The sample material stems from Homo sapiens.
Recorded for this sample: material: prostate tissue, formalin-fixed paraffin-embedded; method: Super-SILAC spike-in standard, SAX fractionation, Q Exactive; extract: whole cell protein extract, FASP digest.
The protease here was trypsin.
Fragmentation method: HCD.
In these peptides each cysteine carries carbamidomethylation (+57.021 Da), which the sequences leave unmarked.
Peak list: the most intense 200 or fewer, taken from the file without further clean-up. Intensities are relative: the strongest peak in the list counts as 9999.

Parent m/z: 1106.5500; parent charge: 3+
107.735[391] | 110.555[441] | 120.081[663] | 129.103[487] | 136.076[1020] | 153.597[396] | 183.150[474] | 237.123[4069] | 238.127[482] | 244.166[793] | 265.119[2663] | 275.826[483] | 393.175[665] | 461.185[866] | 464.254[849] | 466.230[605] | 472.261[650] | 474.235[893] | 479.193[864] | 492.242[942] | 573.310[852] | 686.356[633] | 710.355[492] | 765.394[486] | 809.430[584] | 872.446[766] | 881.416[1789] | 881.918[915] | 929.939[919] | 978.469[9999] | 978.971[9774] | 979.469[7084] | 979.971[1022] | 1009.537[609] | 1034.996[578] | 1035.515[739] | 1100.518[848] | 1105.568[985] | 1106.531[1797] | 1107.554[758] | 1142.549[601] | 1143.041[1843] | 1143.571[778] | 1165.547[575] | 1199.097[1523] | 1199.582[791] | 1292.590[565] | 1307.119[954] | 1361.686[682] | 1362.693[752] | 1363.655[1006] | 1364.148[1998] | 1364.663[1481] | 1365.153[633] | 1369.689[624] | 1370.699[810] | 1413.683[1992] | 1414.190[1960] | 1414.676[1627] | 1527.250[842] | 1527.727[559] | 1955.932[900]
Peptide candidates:
* TYAGVVNSQLSQ(+0.98)LPPHSIDQGAEDVVMAFSR, 50%
* TYAGVVNSQ(+0.98)LSQLPPHSIDQGAEDVVMAFSR, 30%
* TYAGVVN(+0.98)SQLSQLPPHSIDQGAEDVVMAFSR, 10%
Species: Homo sapiens
Fragment annotation (top candidate): 120.081 F immonium, 136.076 Y immonium, 237.123 a2, 238.127 a2 13C, 265.119 b2, 393.175 b4, 474.235 b5-H2O, 492.242 b5, 573.310 b6-H2O, 710.355 y6, 809.430 y7, 881.416 y16^2, 881.918 y16^2 13C, 929.939 y17^2, 978.469 y18^2, 978.971 y18^2 13C, 979.469 y18^2 13C2, 979.971 y18^2 13C3, 1034.996 y19^2, 1100.518 p-H2O^3, 1106.531 p^3, 1143.041 y21^2, 1199.582 y22^2, 1292.590 y12-NH3, 1307.119 y24^2, 1362.693 b13, 1364.148 y25^2, 1413.683 y26^2, 1414.190 y26^2 13C, 1527.250 y29^2, 1955.932 y18